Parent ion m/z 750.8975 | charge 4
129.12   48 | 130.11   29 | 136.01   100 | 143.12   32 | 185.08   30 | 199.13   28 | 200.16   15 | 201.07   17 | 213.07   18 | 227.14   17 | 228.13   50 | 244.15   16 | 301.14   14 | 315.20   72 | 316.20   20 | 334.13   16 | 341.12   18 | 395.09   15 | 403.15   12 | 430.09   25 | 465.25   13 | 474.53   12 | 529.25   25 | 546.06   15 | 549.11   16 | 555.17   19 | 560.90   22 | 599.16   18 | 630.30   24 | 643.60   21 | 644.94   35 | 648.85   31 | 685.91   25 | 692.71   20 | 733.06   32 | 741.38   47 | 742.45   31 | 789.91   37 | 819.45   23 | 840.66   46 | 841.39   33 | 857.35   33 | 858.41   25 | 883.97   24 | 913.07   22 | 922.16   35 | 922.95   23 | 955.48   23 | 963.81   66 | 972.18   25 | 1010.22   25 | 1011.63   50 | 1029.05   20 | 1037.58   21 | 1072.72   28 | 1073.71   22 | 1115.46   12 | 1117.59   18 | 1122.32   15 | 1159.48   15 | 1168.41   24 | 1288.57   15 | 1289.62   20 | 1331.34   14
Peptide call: VQLYKDKPHEIINTYTEAVQTVDPAK
Match confidence: almost certain, 99%
Theoretical neutral mass: 2999.5604 Da; Bonds covered: 13 of 25; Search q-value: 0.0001
Interpreted peaks:
ion	m/z
immonium Y	136.01
y3	315.20
b2	228.13
y1-H2O	129.12
b14^2	840.66
b13^2	789.91
b15^2	922.16
y8	857.35
b12^2	733.06
b16^3	648.85
b18^2	1072.72
y5	529.25
y4	430.09
y6	630.30
b8-NH3	955.48
b15-H2O^2	913.07
b14^3	560.90
b3	341.12
y2-NH3	201.07
b19^2	1122.32

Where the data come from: Sample from Xenopus laevis. Sample conditions: material: egg extract; extract: biotinylated H3.3 N-terminal tail peptide pull-down, streptavidin beads. Digestion of the proteins employed trypsin. MS/MS on Orbitrap Fusion, fragmentation by HCD. Expect fragment mass errors of up to 0.5 m/z.